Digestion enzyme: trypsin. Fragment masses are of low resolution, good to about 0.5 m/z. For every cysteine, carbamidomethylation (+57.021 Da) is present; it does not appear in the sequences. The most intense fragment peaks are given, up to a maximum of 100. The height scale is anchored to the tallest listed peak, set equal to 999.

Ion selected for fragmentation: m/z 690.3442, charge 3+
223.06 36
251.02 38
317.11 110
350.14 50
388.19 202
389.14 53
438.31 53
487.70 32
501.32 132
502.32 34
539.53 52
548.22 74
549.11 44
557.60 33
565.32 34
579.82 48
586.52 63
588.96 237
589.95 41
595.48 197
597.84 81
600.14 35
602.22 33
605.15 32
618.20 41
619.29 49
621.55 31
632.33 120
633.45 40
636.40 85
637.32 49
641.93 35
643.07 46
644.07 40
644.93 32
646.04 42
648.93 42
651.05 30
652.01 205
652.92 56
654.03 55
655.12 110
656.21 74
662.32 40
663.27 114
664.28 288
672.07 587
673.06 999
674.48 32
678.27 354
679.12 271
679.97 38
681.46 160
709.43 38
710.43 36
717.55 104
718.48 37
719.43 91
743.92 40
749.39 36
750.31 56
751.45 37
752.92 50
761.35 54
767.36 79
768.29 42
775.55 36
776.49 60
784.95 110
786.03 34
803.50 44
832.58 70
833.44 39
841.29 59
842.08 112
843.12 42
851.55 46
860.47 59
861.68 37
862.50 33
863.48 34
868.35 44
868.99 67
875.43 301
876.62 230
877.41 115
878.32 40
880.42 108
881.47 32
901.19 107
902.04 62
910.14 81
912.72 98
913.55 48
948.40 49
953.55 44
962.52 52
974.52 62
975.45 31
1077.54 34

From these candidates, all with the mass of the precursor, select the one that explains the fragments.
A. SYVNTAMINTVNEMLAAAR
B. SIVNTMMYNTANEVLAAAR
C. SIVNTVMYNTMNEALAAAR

A fits best.

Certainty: firm, 99%
Peak identities:
* 223.06 = a(2)
* 317.11 = y(3)
* 350.14 = b(3)
* 388.19 = y(4)
* 389.14 = y(4) iso1
* 487.70 = y(9)^2
* 501.32 = y(5)
* 502.32 = y(5) iso1
* 565.32 = b(5)
* 588.96 = b(11)-H2O^2
* 595.48 = y(11)^2
* 597.84 = b(11)^2
* 619.29 = b(6)-NH3
* 632.33 = y(6)
* 633.45 = y(6) iso1
* 636.40 = b(6)
* 652.01 = y(12)^2
* 655.12 = b(12)^2
* 717.55 = y(13)^2
* 719.43 = b(13)^2
* 750.31 = b(7)-NH3
* 761.35 = y(7)
* 767.36 = b(7)
* 768.29 = b(7) iso1
* 784.95 = b(14)^2
* 875.43 = y(8)
* 880.42 = b(8)
* 881.47 = b(8) iso1
* 901.19 = y(17)-H2O^2
* 910.14 = y(17)^2
* 912.72 = b(17)^2
* 974.52 = y(9)
* 975.45 = y(9) iso1